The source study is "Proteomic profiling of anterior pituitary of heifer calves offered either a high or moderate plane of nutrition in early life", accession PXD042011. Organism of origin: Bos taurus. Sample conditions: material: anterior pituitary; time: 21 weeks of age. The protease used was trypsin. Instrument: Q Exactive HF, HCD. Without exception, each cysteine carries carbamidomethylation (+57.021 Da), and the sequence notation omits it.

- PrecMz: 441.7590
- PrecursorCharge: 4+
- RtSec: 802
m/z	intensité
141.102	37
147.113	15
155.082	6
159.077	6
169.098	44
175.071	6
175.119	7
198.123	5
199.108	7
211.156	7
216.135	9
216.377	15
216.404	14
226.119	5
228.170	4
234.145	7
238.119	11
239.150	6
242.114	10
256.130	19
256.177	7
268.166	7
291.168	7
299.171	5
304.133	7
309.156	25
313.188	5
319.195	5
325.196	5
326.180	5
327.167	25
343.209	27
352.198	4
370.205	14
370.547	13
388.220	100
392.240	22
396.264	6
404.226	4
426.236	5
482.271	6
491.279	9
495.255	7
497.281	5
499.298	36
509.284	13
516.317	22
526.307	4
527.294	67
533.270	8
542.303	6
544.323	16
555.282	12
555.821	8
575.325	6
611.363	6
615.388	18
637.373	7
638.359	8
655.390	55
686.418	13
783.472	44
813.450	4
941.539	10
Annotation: y1+ +K at 147.113; y2+ +S at 234.145; y3+ +G at 291.168; y4+ +P at 388.220; y5+ +K at 516.317; y6+ +V at 615.388; y7+ +A at 686.418; y8+ +P at 783.472; y8++ at 392.240; y10+ +SA at 941.539; y12+++ +PA at 370.547; b2+ +RV at 256.177; b3+ +S at 343.209; b5+ +PS at 527.294; b6+ +K at 655.390; b10++ at 491.279; b12++ +PA at 575.325; y2-H2O+ at 216.135; y4-H2O+ at 370.205; b2-NH3+ at 239.150; b3-H2O+ at 325.196; b3-NH3+ at 326.180; b5-H2O+ at 509.284; b6-H2O+ at 637.373; b6-NH3+ at 638.359; b6-H2O++ at 319.195; b10-H2O++ at 482.271; a5+ at 499.298; internal PA-CO at 141.102; internal PG at 155.082; internal AS at 159.077; internal PA at 169.098; internal VK at 228.170; internal PAS-H2O at 238.119; internal PGS at 242.114; internal PAS at 256.130; internal PAV at 268.166; internal PSK at 313.188; internal PASA at 327.167; internal PAVK at 396.264; internal PASAPA at 495.255
Sequence: RVSPSKPASAPAVKPGSK
Reliability: secure
Molecular formula: C77H134N24O23
Mass error: +0.9 ppm
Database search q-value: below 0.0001
From protein: Microtubule-associated protein 4 (MAP4, P36225)
Residues: 732-749